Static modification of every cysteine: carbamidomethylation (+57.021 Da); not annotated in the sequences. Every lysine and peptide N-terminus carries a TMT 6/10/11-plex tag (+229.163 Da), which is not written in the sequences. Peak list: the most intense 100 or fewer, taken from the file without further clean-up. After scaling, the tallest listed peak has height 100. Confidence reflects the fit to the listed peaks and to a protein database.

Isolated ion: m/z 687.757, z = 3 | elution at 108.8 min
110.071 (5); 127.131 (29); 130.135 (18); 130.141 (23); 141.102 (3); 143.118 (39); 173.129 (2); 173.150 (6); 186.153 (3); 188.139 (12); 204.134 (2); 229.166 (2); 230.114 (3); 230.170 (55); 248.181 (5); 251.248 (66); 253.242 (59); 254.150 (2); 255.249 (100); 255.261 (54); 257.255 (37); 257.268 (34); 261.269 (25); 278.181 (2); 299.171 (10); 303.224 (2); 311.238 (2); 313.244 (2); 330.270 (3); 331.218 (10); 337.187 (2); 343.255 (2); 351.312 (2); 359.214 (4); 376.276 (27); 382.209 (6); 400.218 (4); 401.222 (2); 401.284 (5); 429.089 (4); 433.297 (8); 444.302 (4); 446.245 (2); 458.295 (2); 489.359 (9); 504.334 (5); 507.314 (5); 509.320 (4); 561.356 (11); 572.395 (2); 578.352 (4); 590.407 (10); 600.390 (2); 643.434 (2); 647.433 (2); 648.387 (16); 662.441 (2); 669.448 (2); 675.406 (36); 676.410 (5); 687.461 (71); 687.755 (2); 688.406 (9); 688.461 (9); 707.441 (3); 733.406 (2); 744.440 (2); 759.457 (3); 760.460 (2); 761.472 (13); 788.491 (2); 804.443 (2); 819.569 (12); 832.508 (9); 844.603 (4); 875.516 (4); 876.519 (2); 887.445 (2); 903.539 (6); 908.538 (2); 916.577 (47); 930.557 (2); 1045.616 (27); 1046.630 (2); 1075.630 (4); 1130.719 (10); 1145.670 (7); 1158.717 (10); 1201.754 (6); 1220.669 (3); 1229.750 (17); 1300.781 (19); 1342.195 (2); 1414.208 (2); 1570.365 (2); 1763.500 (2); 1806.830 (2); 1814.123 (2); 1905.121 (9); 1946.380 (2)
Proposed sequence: TIKN[+0.9840]EIAALSGAGK - near certain, 99%
Calculated mass: 2060.2450 Da; Share of listed intensity explained: 28%; Order not shown by the fragments: E5-I6
Fragment annotation:
tag reporter 127.131
tag reporter 130.135
tag reporter 130.141
intact tag 230.170
a1 303.224
b1 331.218
y1 376.276
b3 2+ 401.284
y2 433.297
b2 444.302
y3 504.334
y4 561.356
y5 648.387
parent 3+ 687.755
b9 2+ 707.441
y6-NH3 744.440
y6 761.472
y7 832.508
y8 903.539
a6 1130.719
y10 1145.670
b6 1158.717
a7 1201.754
b7 1229.750
b8 1300.781

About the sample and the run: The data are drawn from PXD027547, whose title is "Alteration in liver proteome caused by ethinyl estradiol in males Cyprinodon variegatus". The sample was obtained from Cyprinodon variegatus. Recorded for this sample: run type: fraction series; material: liver; sex: male; TMT mix: 5 ethinyl estradiol 100 ng/L pools and 5 solvent control (DMSO) pools; time: 7 days exposure. The protease used was trypsin. The measurements were made on LTQ Orbitrap Elite.